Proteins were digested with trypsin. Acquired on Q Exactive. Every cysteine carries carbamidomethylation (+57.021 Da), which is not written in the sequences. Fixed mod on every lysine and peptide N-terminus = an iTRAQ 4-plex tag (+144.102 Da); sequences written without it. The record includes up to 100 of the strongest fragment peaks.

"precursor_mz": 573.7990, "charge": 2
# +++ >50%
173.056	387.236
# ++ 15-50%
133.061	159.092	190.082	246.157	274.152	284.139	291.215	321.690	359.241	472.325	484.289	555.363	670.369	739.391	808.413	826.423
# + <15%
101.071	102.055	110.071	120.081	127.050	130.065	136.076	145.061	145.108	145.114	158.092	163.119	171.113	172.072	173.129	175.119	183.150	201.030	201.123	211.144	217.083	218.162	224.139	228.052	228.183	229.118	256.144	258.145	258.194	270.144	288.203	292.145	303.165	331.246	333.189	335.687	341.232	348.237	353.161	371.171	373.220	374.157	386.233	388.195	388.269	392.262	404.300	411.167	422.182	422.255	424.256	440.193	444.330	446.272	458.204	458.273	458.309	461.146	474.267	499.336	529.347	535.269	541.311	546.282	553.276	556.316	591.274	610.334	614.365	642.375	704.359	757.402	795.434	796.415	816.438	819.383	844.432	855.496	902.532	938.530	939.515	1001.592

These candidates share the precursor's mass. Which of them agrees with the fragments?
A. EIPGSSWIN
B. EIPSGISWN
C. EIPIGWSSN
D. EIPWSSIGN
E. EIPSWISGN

Answer D: EIPWSSIGN. b and y ions with a match: 5 for A, 4 for B, 4 for C, 9 for D and 6 for E.

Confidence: 99%
Interpreted peaks: {"102.055": "Imm-E", "133.061": "y1", "145.108": "tag ion", "159.092": "Imm-W", "171.113": "internal IG", "172.072": "y2-H2O", "173.056": "y2-NH3", "173.129": "internal SI-CO", "183.150": "internal IP-CO", "190.082": "y2", "201.123": "internal SI", "211.144": "internal IP", "246.157": "a1", "256.144": "internal PW-CO", "258.145": "internal SIG", "274.152": "b1", "284.139": "internal PW", "303.165": "y3", "353.161": "internal PWS-H2O", "359.241": "a2", "371.171": "internal PWS", "387.236": "b2", "458.204": "internal PWSS", "484.289": "b3", "642.375": "a4", "670.369": "b4", "739.391": "b5-H2O", "757.402": "b5", "816.438": "a6", "826.423": "b6-H2O", "844.432": "b6"}